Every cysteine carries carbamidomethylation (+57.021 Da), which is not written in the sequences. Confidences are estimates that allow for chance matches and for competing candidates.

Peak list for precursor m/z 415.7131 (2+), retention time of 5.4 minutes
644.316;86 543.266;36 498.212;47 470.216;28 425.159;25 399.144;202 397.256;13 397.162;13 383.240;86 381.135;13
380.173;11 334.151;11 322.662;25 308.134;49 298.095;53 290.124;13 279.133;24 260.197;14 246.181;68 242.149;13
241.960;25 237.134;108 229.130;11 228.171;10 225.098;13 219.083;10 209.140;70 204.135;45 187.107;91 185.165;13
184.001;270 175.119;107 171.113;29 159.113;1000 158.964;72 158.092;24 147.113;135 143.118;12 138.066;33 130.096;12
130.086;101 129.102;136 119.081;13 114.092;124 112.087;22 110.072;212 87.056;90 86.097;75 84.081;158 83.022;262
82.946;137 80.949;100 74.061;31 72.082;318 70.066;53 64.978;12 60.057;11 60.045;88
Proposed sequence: SVTCHVK
Chance of being right: 98%
Mods: only the fixed ones; Elemental formula: C34H59N11O11S; Calculated monoisotopic mass: 829.4116 Da; Mass error: +0.0 ppm; Share of listed intensity explained: 63%; Backbone bonds with an ion: 5 of 6; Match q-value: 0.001; Observed mass: 829.412 Da
Fragment annotation: 60.045 [a1] | 72.082 [imm V] | 74.061 [imm T] | 84.081 [imm K-NH3] | 110.072 [imm H] | 129.102 [y1-H2O] | 130.086 [y1-NH3] | 147.113 [y1] | 159.113 [a2] | 187.107 [b2] | 209.140 [int(HV-CO)] | 228.171 [y2-H2O] | 237.134 [int(HV)] | 246.181 [y2] | 298.095 [int(CH)] | 322.662 [y5^2+] | 381.135 [int(TCH-H2O)] | 383.240 [y3] | 397.162 [int(CHV)] | 399.144 [int(TCH)] | 498.212 [int(VTCH)] | 543.266 [y4] | 644.316 [y5]

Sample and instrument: Biological source: Homo sapiens. Conditions of this sample: material: skin, inner arm (sun-protected); extract: cellular fraction (NaCl/CHAPS). The protein sample was treated with trypsin for digestion. Acquired on LTQ Orbitrap Velos.